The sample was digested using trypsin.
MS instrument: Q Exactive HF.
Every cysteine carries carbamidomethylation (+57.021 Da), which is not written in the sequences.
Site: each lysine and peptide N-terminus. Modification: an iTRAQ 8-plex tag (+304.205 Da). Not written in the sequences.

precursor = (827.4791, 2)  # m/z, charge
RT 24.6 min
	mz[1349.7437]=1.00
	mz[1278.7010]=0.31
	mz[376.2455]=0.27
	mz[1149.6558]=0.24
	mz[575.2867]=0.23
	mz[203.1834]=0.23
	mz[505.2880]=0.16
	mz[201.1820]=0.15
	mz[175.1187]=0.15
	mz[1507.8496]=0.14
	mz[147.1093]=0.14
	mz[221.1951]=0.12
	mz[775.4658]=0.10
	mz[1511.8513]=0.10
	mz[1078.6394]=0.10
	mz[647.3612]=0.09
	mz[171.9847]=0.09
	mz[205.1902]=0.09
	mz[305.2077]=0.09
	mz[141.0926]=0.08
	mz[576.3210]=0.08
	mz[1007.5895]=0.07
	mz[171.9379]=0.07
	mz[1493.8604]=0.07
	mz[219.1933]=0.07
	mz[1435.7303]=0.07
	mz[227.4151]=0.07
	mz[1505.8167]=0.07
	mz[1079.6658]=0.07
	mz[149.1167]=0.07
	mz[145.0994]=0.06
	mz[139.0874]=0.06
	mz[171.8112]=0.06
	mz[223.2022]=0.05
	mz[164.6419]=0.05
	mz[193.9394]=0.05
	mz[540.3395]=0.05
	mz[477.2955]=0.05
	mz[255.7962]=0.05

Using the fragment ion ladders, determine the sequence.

The precursor sits at m/z 827.4791 with charge 2+, so the neutral mass is 1652.944 Da.

y series, read from the C-terminus, beginning at water plus a proton (19.018):
y1 175.1187: +156.1009 = R
y? 575.2867: +400.1680 = an unassigned stretch
y? 1007.5895: +432.3028 = K(+304.21)
y? 1078.6394: +71.0499 = A
y? 1278.7010: +200.0616 = a gap, perhaps A + E
Step from the last y ion to MH+: 375.25 = A with the terminal +304.21

b series, read from the N-terminus, starting from a proton (1.007):
b1 376.2455: +375.2382 = A with the terminal +304.21
b2 505.2880: +129.0425 = E
b3 576.3210: +71.0330 = A
b4 647.3612: +71.0402 = A
b5 1079.6658: +432.3046 = K(+304.21)

Putting the steps together: AEAAK{400.1680}R. This is not a full sequence.

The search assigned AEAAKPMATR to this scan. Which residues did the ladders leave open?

400.1680: PMAT, 400.178 by calculation
Its calculated mass is 1652.949 Da, and the precursor gives 1652.944.

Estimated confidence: high, 99%
Fragment ions:
y1: 175.12
whole tag: 305.21
b1: 376.25
a2: 477.30
b2: 505.29
b5^2: 540.34
y5: 575.29
b3: 576.32
b4: 647.36
y6: 1007.59
y7: 1078.64
b5: 1079.67
y8: 1149.66
y9: 1278.70